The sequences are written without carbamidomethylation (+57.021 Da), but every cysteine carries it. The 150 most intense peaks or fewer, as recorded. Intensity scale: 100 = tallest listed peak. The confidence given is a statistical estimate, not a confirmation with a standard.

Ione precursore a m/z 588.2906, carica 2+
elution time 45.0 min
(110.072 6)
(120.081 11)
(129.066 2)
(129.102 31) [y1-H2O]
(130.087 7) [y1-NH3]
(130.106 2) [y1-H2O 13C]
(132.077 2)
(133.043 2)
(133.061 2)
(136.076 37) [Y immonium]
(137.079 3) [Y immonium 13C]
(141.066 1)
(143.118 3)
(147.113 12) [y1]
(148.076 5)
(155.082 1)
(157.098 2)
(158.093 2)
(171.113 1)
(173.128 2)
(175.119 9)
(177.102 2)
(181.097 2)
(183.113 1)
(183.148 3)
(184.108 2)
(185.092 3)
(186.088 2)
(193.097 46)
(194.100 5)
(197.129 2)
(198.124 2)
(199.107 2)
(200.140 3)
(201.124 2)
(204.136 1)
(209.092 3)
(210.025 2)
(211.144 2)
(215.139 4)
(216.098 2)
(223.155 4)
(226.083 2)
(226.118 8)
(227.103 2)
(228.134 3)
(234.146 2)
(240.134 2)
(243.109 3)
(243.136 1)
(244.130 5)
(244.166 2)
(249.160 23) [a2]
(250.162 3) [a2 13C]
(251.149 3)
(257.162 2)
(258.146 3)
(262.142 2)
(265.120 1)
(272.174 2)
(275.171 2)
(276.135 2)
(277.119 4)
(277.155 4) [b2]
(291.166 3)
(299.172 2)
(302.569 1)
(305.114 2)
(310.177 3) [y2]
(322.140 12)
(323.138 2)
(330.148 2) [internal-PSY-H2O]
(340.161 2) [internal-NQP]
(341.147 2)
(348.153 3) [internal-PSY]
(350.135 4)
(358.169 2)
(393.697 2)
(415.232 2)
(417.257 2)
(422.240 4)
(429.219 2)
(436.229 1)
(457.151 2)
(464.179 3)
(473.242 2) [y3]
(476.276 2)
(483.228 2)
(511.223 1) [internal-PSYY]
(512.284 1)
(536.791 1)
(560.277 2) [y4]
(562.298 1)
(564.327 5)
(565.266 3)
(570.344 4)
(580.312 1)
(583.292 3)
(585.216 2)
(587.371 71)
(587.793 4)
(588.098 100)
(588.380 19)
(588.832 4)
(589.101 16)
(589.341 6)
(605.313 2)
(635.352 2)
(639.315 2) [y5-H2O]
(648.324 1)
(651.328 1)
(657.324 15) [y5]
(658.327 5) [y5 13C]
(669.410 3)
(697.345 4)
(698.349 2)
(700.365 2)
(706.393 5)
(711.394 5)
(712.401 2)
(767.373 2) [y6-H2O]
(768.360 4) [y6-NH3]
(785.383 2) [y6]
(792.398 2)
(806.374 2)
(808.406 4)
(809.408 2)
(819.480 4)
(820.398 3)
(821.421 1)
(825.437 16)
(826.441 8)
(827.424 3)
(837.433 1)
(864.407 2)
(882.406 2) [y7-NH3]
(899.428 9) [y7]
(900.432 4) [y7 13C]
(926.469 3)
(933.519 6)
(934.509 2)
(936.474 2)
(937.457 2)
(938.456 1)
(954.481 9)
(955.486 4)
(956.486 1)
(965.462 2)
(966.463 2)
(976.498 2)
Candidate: YINQPSYYK
ID confidence: 99%
Chemical formula: C56H78N12O16
Calculated mass: 1174.5659 Da
Precursor mass error: +0.7 ppm
Explained intensity: 23%
Residues whose order the peaks leave open: Y1-I2

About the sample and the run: The sample material stems from Tenebrio molitor. Recorded for this sample: material: ovary; time: 1 days post-eclosion. Enzyme: trypsin. Acquired on Q Exactive HF with HCD.